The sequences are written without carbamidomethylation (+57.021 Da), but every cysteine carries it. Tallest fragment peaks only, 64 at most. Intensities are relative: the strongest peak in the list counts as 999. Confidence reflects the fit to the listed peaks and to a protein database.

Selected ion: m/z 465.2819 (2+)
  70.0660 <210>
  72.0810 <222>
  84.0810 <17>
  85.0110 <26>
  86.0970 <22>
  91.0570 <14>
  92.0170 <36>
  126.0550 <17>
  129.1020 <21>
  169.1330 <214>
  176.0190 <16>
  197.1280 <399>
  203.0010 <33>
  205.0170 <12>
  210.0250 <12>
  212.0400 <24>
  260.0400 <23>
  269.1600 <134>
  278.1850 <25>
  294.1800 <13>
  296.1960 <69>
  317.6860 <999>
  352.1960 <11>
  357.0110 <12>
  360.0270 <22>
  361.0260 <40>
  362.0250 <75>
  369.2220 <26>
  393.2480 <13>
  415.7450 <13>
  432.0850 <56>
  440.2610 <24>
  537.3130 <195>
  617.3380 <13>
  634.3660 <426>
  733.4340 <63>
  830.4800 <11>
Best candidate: VPVPPAPPR
Confidence: 99%
Other contenders: n/a
Molecular formula: C44H72N12O10
Error: -0.2 ppm
Share of listed intensity explained: 87%
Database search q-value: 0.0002
Marked peaks:
y6 2+ 317.69
y6 634.37
b2 197.13
Imm-V 72.08
a2 169.13
Imm-P 70.07
y5 537.31
y5 2+ 269.16
b3 296.20
y7 733.43
y3 369.22
b3-H2O 278.19
y4 440.26
y6-NH3 617.34
y8 2+ 415.75
b4 393.25
internal PVP 294.18
y8 830.48
y3-NH3 352.20

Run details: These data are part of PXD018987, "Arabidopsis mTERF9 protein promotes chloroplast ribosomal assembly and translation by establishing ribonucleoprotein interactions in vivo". The sample analysed here came from Arabidopsis thaliana. Digested with trypsin. Spectra from Q Exactive.